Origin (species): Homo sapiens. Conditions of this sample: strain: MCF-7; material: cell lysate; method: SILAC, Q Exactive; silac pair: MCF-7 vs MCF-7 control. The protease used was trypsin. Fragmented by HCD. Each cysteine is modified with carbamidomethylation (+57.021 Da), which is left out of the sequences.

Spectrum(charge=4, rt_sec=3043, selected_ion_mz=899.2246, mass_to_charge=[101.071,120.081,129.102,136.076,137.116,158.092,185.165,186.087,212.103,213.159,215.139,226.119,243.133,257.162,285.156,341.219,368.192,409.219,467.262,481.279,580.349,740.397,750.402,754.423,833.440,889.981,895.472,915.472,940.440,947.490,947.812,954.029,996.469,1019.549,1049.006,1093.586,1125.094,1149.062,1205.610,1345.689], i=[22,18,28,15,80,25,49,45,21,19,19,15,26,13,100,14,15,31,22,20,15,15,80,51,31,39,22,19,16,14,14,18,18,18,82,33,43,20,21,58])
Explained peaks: 101.071 is Imm-Q; 120.081 is Imm-F; 136.076 is Imm-Y; 158.092 is y1-17; 215.139 is a2; 243.133 is b2; 409.219 is y3; 467.262 is internal PQQI; 750.402 is y19^3; 754.423 is b6; 833.440 is y14^2; 889.981 is y15^2; 947.490 is y25^3; 954.029 is y16^2; 1019.549 is y17^2; 1125.094 is y19^2; 1345.689 is b12
ID: IELQRNPPPNADPNMKLFTIRGTPQQIDYAR
How sure: 0.90
Modified residues: none
Molecular formula: C158H253N47O47S
Calculated mass: 3592.8573 Da
Precursor error: +3.3 ppm
Intensity explained: 43%
Taxon: Homo sapiens
Measured neutral mass: 3592.869 Da